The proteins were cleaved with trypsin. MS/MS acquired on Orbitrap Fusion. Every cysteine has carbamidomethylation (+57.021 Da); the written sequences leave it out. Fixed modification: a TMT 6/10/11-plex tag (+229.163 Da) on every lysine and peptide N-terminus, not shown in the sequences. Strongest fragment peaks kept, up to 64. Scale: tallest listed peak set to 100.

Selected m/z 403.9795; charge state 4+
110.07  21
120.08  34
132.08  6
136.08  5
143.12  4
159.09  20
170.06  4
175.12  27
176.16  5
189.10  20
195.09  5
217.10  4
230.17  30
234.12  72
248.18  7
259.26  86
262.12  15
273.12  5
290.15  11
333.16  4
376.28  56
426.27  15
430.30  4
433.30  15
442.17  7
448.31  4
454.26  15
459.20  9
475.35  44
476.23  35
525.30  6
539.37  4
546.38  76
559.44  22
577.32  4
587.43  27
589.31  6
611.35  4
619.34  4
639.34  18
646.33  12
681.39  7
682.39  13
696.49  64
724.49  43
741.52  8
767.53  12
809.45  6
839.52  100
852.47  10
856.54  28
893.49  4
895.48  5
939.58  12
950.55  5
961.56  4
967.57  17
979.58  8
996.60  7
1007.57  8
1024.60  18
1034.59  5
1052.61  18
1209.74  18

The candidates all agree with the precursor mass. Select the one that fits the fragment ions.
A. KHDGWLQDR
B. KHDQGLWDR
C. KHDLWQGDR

B.

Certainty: near certain, 99%
Fragment matches:
imm H	110.07
imm W	159.09
y1	175.12
tag ion	230.17
y2-NH3	273.12
y2	290.15
y3-NH3	459.20
y3	476.23
a1	559.44
b1	587.43
y4	589.31
y5	646.33
a2	696.49
b2	724.49
b3	839.52
a4	939.58
b4-NH3	950.55
b4	967.57
a5	996.60
b5-NH3	1007.57
b5	1024.60